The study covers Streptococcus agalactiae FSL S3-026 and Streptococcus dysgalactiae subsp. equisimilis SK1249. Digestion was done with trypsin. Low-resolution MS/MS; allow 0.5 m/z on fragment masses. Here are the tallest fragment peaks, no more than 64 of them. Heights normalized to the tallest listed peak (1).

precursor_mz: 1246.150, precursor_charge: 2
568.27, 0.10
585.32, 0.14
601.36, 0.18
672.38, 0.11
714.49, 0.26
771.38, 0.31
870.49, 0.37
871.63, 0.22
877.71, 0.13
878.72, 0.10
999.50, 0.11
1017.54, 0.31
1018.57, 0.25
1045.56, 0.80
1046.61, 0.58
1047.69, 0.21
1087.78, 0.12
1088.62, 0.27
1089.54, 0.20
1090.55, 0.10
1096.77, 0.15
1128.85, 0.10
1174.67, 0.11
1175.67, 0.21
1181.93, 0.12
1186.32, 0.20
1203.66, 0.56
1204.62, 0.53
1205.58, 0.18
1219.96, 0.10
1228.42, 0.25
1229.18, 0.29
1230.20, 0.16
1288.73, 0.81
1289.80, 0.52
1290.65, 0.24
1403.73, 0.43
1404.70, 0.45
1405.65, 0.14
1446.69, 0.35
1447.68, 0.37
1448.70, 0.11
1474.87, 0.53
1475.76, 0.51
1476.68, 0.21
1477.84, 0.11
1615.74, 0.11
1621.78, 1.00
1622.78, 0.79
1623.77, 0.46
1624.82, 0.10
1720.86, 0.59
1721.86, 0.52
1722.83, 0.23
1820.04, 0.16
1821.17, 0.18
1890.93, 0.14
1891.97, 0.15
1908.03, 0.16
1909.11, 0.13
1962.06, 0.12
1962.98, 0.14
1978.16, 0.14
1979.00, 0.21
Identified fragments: 601.36 = y7 | 714.49 = y8 | 877.71 = y9 | 1045.56 = y11 | 1174.67 = y12 | 1288.73 = y13 | 1403.73 = y14 | 1474.87 = y15 | 1621.78 = y16 | 1720.86 = y17 | 1820.04 = y18 | 1978.16 = y20 | 585.32 = b6 | 672.38 = b7 | 771.38 = b8 | 870.49 = b9 | 1017.54 = b10 | 1088.62 = b11 | 1203.66 = b12 | 1446.69 = b14 | 1890.93 = b18 | 1962.06 = b19 | 568.27 = b6-NH3 | 999.50 = b10-H2O | 1175.67 = a12 | 871.63 = b9 M+1 | 1018.57 = b10 M+1 | 1046.61 = y11 M+1 | 1089.54 = b11 M+1 | 1204.62 = b12 M+1 | 1289.80 = y13 M+1 | 1404.70 = y14 M+1 | 1447.68 = b14 M+1 | 1475.76 = y15 M+1 | 1622.78 = y16 M+1 | 1721.86 = y17 M+1 | 1821.17 = y18 M+1 | 1891.97 = b18 M+1 | 1962.98 = b19 M+1 | 1979.00 = y20 M+1
Match: GKDNVASVVFADNEPAYLAGIAAAK, 99%
PTMs: none
Calculated mass: 2490.2755 Da
Bonds covered: 14 of 24
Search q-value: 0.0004
Taxon: Streptococcus agalactiae